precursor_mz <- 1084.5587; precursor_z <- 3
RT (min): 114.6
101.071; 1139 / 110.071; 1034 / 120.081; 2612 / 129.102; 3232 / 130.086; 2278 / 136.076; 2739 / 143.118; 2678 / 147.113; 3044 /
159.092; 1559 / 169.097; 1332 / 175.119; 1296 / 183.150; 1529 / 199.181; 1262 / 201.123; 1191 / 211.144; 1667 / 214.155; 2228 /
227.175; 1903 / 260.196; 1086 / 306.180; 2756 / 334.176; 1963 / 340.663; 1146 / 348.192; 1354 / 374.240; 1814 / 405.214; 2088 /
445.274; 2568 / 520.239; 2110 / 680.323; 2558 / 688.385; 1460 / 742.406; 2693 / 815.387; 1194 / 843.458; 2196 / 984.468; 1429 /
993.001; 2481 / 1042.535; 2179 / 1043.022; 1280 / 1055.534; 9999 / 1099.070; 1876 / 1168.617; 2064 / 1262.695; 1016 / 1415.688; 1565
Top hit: DRHRDFPDVLSGAYIIEVIPDTPAEAGGLK
Assignment confidence: leaning
Not ruled out: DRHRDFPDVISGAYIIEVIPDTPAEAGGLK - doubtful
Neutral mass: 3250.654 Da
Ions assigned, assuming the first: {"imm. H": 110.071, "imm. F": 120.081, "y1-H2O": 129.102, "y1-NH3": 130.086, "imm. Y": 136.076, "y1": 147.113, "int(PA)": 169.097, "int(IP-CO)": 183.150, "int(II-CO)": 199.181, "int(LS)": 201.123, "int(IP)": 211.144, "int(II)": 227.175, "y2": 260.196, "b5 2+": 340.663, "int(AYI)": 348.192, "y4": 374.240, "int(GAYI)": 405.214, "y5": 445.274, "b8 2+": 520.239, "b5": 680.323, "y8": 742.406, "b14 2+": 815.387, "y9": 843.458, "b17-NH3 2+": 984.468, "b17 2+": 993.001, "b18 2+": 1042.535, "y11": 1055.534, "b19 2+": 1099.070, "y12": 1168.617}

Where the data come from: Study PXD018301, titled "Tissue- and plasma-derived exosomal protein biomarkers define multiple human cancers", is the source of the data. Organisms in this study: Homo sapiens and Mus musculus. Exosomes from conditioned media were isolated by sequential centrifugation and 100,000 xg ultracentrifugation; proteins were reduced, alkylated, and digested with LysC/trypsin, desalted on C18, and analysed by nano-LC-MS/MS on Q Exactive instruments. Sample details: strain: Pan02 (pancreatic cancer cell line); material: exosomes from cell culture supernatant; extract: sequential ultracentrifugation, tryptic digest. The protein sample was treated with trypsin for digestion. Fragmentation technique: HCD.